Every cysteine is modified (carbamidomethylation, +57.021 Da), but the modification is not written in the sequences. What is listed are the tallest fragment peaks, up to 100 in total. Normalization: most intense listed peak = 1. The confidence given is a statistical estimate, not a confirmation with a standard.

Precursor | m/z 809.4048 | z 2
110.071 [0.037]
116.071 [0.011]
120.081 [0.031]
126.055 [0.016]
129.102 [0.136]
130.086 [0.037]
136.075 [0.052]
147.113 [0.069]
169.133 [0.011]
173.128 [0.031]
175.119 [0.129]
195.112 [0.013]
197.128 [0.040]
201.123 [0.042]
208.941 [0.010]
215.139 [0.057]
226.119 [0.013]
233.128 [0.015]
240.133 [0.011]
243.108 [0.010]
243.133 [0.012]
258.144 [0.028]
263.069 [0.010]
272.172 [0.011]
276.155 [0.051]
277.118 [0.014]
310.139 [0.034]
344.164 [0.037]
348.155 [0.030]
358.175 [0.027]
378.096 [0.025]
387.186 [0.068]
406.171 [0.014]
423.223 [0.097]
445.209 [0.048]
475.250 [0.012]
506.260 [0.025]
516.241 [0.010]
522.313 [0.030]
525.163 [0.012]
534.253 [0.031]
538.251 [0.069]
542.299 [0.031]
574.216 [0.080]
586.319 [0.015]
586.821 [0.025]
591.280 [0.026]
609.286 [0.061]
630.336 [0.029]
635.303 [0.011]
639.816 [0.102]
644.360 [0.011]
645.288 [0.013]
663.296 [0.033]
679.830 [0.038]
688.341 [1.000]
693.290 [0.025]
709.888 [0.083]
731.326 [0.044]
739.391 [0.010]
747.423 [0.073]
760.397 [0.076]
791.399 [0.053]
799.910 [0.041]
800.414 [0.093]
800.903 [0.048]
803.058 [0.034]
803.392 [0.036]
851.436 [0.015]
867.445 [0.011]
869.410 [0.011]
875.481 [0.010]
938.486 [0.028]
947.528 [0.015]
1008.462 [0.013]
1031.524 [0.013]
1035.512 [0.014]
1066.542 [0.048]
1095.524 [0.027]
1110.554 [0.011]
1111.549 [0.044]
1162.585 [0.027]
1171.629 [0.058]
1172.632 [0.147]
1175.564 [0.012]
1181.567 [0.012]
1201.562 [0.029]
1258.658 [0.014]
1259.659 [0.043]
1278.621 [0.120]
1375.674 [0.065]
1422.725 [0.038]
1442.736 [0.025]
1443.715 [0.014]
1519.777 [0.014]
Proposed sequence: ELPPDQAQYCIKR
ID confidence: almost certain
Other contenders: none
Chemical formula: C70H112N20O22S | Calculated monoisotopic mass: 1616.7981 Da | Precursor mass error: -1.9 ppm | Bond coverage: 8 of 12 | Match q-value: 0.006 | Protein's organism: Homo sapiens | Observed mass: 1616.795 Da
Explained peaks:
imm Y	136.075
y1	175.119
internal-PP	195.112
a2	215.139
b2	243.133
internal-PPD	310.139
internal-LPPD	423.223
b5-H2O	534.253
y10++	639.816
b6-NH3	663.296
y11-NH3++	679.830
y11++	688.341
y5	739.391
y6	867.445
y7	938.486
y8	1066.542
y9	1181.567
y10	1278.621
y11	1375.674

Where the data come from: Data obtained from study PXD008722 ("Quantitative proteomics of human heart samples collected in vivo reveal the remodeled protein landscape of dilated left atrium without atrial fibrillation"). The sample is from Homo sapiens. Proteolytic enzyme: trypsin. Measured on Q Exactive (HCD).